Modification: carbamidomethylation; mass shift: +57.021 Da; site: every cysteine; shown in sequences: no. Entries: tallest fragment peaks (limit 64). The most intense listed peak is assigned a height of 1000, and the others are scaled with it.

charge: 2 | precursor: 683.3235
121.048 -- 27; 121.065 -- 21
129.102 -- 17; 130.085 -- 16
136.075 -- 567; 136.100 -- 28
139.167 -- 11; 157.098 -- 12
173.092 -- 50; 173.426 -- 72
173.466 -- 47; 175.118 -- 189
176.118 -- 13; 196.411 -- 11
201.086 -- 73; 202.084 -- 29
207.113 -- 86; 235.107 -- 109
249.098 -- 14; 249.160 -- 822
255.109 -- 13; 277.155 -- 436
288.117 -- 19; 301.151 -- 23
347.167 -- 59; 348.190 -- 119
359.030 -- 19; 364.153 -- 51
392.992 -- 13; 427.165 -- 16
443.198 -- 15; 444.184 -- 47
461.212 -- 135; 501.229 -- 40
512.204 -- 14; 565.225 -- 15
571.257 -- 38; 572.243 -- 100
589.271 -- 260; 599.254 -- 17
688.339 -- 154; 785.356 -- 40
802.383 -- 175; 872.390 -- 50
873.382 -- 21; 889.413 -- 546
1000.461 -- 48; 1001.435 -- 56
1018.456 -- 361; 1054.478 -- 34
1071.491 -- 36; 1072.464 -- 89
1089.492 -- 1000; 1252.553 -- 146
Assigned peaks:
136.075,immonium Y
173.092,internal AE-28
175.118,y1
201.086,internal AE
202.084,internal SN
207.113,internal YA-28
235.107,internal YA
249.160,a2
277.155,b2
288.117,internal AES
301.151,internal SNV
347.167,y3
348.190,b3
364.153,internal YAE
443.198,y4-18
444.184,y4-17
461.212,y4
571.257,y5-18
572.243,y5-17
589.271,y5
688.339,y6
785.356,y7-17
802.383,y7
872.390,y8-17
889.413,y8
1001.435,y9-17
1018.456,y9
1071.491,y10-18
1072.464,y10-17
1089.492,y10
1252.553,y11
Sequence: IYAESNVQNGDR (0.99)
Modifications: none; Calculated mass: 1364.6321 Da; Error: +0.3 ppm; Share of listed intensity explained: 92%; Protein: phosphoenolpyruvate--glycerone phosphotransferase (dhaK, D5RCT7); Location: 242-253

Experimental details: The sample was obtained from Fusobacterium nucleatum subsp. nucleatum ATCC 23726. The sample: strain: ATCC 23726. Digest: trypsin. Acquisition details: instrument Orbitrap Fusion, fragmentation HCD.